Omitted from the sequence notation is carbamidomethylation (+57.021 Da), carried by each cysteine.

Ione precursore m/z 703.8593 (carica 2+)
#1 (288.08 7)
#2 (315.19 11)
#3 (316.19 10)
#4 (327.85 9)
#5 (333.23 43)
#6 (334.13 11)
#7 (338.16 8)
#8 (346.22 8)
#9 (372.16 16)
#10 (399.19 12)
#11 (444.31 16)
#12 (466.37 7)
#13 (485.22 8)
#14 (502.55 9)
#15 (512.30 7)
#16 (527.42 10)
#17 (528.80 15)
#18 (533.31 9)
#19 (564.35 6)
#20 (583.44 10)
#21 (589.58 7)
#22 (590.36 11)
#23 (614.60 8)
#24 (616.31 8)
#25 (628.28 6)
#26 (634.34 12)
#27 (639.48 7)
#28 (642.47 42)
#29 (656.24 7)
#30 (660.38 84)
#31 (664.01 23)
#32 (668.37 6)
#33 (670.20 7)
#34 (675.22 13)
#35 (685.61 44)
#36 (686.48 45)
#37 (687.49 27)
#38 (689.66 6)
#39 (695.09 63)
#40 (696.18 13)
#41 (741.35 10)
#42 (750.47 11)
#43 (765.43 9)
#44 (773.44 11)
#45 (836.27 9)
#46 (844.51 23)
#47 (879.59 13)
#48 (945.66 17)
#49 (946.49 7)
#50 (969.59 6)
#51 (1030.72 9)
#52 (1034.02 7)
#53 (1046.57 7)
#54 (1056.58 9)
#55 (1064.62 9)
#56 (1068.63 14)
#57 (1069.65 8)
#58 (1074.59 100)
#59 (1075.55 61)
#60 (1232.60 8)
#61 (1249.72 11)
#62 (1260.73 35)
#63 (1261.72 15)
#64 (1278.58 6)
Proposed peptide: RGELSVMATEWK
How sure: high, 99%
Mods: none | Chemical formula: C61H99N17O19S | Calculated mass: 1405.7024 Da | Precursor error: +1.2 ppm | Share of listed intensity explained: 45% | Backbone bonds with an ion: 7 of 11 | Protein match: Lysine--tRNA ligase (lysS, A0A9X5LT51) | Protein's organism: Cutibacterium granulosum | Measured neutral mass: 1405.704 Da
Peak assignments: 1074.59 [b10], 695.09 [parent-H2O²⁺], 1075.55 [b10 13C], 333.23 [y2], 642.47 [b6], 1260.73 [b11], 844.51 [b8], 945.66 [b9], 444.31 [y3-H2O], 1261.72 [b11 13C], 634.34 [y5], 315.19 [a3 or y2-H2O], 773.44 [b7], 1064.62 [y9], 1056.58 [b10-H2O], 765.43 [y6], 616.31 [y5-H2O], 946.49 [b9 13C]

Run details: Species sampled: Cutibacterium granulosum DSM 20700. Enzyme: trypsin. Instrument: Orbitrap Fusion Lumos, CID. MS2 resolution: low (0.5 m/z tolerance).